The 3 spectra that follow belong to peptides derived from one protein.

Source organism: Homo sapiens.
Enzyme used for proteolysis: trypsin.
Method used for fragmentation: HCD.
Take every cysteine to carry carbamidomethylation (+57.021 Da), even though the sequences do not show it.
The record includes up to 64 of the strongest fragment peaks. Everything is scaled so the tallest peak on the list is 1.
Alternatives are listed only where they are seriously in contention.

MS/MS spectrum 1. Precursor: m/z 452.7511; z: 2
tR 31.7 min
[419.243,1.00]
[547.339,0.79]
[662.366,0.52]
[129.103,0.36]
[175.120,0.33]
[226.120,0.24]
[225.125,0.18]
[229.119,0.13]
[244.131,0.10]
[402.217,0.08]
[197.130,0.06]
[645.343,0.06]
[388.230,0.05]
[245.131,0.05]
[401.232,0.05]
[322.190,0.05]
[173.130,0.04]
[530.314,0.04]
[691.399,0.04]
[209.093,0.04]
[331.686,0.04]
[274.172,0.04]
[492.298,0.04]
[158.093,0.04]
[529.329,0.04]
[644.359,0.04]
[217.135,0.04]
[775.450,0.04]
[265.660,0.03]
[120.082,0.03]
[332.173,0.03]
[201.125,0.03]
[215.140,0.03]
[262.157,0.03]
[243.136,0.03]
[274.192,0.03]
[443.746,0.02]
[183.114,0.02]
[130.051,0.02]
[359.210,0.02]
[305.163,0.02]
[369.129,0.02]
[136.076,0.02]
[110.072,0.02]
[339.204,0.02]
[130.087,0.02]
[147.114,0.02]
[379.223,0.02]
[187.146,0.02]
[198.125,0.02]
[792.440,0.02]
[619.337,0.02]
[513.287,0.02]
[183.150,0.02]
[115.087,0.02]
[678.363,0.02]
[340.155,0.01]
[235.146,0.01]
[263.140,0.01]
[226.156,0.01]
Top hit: [Acetyl]-SIDKPFR, probability 99%
Ion assignments: y1 = 175.120, y2 = 322.190, y3 = 419.243, y4 = 547.339, y4(2+) = 274.172, y5 = 662.366, y5(2+) = 331.686, y6 = 775.450, y6(2+) = 388.230, b1 = 130.051, b2 = 243.136, y1-NH3 = 158.093, y2-NH3 = 305.163, y3-H2O = 401.232, y3-NH3 = 402.217, y4-H2O = 529.329, y4-NH3 = 530.314, y4-NH3(2+) = 265.660, y5-H2O = 644.359, y5-NH3 = 645.343, y6-H2O(2+) = 379.223, b2-H2O = 225.125, b3-H2O = 340.155, a2 = 215.140, prec-H2O(2+) = 443.746, int ID-CO = 201.125, int PF-CO = 217.135, int KP = 226.156, int ID = 229.119, int DK = 244.131, int PF = 245.131, imm F = 120.082

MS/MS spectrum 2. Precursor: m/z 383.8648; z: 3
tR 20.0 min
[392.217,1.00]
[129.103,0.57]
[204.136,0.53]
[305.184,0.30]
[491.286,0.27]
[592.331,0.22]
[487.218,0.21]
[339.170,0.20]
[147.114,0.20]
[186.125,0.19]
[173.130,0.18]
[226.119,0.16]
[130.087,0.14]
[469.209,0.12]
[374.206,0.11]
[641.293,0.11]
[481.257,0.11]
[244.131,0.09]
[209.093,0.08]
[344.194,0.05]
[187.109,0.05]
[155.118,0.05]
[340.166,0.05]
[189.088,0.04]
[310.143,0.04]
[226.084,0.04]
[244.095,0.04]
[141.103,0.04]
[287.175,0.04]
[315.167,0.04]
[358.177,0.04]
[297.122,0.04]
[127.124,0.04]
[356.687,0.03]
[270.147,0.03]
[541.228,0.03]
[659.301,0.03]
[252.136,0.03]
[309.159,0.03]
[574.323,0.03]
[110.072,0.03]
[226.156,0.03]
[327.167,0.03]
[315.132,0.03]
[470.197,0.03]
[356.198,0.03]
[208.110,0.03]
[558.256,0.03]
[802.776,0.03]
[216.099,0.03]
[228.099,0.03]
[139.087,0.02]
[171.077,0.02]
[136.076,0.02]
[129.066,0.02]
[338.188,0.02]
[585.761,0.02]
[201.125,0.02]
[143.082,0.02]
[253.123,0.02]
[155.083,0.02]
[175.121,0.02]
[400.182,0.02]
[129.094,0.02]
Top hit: DKNEATVSTGK, probability 99%
Ion assignments: y1 = 147.114, y2 = 204.136, y3 = 305.184, y4 = 392.217, y5 = 491.286, y6 = 592.331, b2 = 244.131, b3 = 358.177, b4 = 487.218, b5 = 558.256, b6 = 659.301, y1-H2O = 129.103, y1-NH3 = 130.087, y2-H2O = 186.125, y2-NH3 = 187.109, y3-H2O = 287.175, y4-H2O = 374.206, y6-H2O = 574.323, b2-H2O = 226.119, b3-H2O = 340.166, b3-NH3(2+) = 171.077, b4-H2O = 469.209, b5-NH3 = 541.228, b6-H2O = 641.293, int TV-CO = 173.130, int ST = 189.088, int TV = 201.125, int NE-CO = 216.099, int NE-H2O = 226.084, int NE = 244.095, int NEA-H2O = 297.122, int NEA = 315.132

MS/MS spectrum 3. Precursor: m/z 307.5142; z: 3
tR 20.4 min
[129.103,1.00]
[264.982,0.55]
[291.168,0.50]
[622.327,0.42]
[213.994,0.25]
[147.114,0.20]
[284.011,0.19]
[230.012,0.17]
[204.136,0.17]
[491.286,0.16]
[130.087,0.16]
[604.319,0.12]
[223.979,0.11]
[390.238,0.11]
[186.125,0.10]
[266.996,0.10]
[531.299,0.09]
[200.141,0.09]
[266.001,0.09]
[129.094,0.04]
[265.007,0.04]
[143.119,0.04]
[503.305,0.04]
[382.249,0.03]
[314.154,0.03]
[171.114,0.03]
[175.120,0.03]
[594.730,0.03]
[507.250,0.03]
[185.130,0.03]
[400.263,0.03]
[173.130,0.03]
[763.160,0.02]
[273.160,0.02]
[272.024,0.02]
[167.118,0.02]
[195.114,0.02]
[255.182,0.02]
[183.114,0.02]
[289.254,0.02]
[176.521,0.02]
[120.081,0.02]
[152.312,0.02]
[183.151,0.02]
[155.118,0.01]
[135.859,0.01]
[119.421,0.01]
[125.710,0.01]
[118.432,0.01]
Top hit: VAKMTVSGK, probability 99%
Ion assignments: y1 = 147.114, y2 = 204.136, y3 = 291.168, y4 = 390.238, y5 = 491.286, y6 = 622.327, b2 = 171.114, b5 = 531.299, y1-H2O = 129.103, y1-NH3 = 130.087, y2-H2O = 186.125, y3-H2O = 273.160, y6-H2O = 604.319, a2 = 143.119, a5 = 503.305

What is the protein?
HBS1-like protein (HBS1L, Q9Y450).

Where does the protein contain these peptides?
DKNEATVSTGK (130-140), VAKMTVSGK (162-170), SIDKPFR (483-489).

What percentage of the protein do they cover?
The peptides include 27 of the 684 residues of the protein (4%).